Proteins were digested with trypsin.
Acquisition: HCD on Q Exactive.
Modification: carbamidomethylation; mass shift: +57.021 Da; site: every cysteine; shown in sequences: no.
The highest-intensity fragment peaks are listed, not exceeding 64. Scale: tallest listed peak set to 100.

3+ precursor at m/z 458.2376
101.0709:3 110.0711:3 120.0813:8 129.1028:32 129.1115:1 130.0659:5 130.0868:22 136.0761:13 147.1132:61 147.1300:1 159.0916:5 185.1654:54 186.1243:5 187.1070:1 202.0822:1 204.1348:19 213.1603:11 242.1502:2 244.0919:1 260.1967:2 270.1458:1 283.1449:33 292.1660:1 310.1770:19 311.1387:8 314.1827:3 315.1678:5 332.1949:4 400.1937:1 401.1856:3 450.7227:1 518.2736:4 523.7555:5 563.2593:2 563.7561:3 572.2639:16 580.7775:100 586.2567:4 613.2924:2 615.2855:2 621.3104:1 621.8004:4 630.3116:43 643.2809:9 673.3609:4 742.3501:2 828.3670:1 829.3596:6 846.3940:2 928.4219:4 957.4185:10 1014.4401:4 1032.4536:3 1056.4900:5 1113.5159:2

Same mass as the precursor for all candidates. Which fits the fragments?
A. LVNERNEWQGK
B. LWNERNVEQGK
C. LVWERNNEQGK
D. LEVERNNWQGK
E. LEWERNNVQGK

(A)

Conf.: 0.99
Interpreted peaks: 101.07 imm. Q; 129.10 y1-H2O; 130.09 y1-NH3; 147.11 y1; 159.09 imm. W; 185.17 a2; 186.12 y2-H2O; 187.11 y2-NH3; 204.13 y2; 213.16 b2; 244.09 int NE; 310.18 b3-NH3; 314.18 y3-H2O; 315.17 y3-NH3; 332.19 y3; 400.19 int NER; 450.72 y7-NH3(2+); 518.27 y4; 523.76 y8(2+); 572.26 y9-NH3(2+); 580.78 y9(2+); 621.31 y10-H2O(2+); 621.80 y10-NH3(2+); 630.31 y10(2+)